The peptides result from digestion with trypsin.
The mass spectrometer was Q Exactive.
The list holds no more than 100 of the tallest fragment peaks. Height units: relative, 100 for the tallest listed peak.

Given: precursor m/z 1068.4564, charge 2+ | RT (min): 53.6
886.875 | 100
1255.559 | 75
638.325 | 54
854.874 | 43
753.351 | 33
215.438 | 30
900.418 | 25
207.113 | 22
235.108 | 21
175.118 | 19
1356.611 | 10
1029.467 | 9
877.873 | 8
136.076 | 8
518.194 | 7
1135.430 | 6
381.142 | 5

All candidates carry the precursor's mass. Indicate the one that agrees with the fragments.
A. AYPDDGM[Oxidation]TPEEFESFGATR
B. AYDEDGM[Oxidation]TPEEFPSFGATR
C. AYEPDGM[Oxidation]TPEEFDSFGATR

C, sequence AYEPDGM[Oxidation]TPEEFDSFGATR. A count of matched b and y ions gives 3 for A, 3 for B and 9 for C.

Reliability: fairly high, 90%
Annotated peaks: 136.08 imm Y, 175.12 y1, 207.11 a2, 235.11 b2, 518.19 internal-PDGM[Oxidation]T, 638.33 y6, 753.35 y7, 854.87 y16-CH4SO²⁺, 877.87 y16-H2O²⁺, 886.88 y16²⁺, 900.42 y8, 1029.47 y9, 1255.56 y11, 1356.61 y12